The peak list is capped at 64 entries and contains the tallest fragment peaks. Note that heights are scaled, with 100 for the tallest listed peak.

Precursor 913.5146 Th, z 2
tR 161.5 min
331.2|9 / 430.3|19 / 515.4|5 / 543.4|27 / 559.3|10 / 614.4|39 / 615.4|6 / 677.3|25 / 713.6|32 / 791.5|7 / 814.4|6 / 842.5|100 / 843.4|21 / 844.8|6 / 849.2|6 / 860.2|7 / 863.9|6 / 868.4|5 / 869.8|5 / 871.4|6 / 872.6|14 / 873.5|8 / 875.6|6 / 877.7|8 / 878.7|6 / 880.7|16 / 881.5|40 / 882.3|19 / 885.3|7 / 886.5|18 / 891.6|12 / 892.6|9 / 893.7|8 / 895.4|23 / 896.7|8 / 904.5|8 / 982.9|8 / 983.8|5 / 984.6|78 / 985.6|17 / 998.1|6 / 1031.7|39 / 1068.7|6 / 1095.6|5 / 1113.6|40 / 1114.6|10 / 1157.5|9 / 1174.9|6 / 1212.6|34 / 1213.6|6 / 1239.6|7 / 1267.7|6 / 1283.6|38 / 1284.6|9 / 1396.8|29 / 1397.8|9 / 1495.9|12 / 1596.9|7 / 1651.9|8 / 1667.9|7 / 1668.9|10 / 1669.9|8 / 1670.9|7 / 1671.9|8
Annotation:
ion	m/z
b1+	331.2
b2+	430.3
a3+	515.4
b3+	543.4
y5+	559.3
b4+	614.4
b4+ isotope	615.4
b5+	713.6
a6+	814.4
b6+ or y8+	842.5
y9-H2O+ or b7-H2O+	895.4
parent-H2O++	904.5
y10+	984.6
y10+ isotope	985.6
y11-H2O+	1095.6
y11+	1113.6
y11+ isotope	1114.6
y12+	1212.6
y12+ isotope	1213.6
a11+	1239.6
b11+	1267.7
y13+	1283.6
y13+ isotope	1284.6
y14+	1396.8
y14+ isotope	1397.8
y15+	1495.9
b15+	1651.9
Putative peptide: [TMT6plex]-TVLAVEAAPGELVGDR - 0.99
Theoretical neutral mass: 1825.0148 Da
Bond coverage: 8 of 15
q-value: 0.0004
Source protein: TBC1 domain family member 2B (Tbc1d2b, Q3U0J8)
Organism: Mus musculus
Observed mass: 1825.015 Da
Order taken from the database: A7-E11, L12-D15

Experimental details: The sample material stems from Mus musculus. Proteolytic enzyme: trypsin. Instrument = Orbitrap Fusion Lumos; fragmentation = CID. The fragment scans are low resolution (about ±0.5 m/z).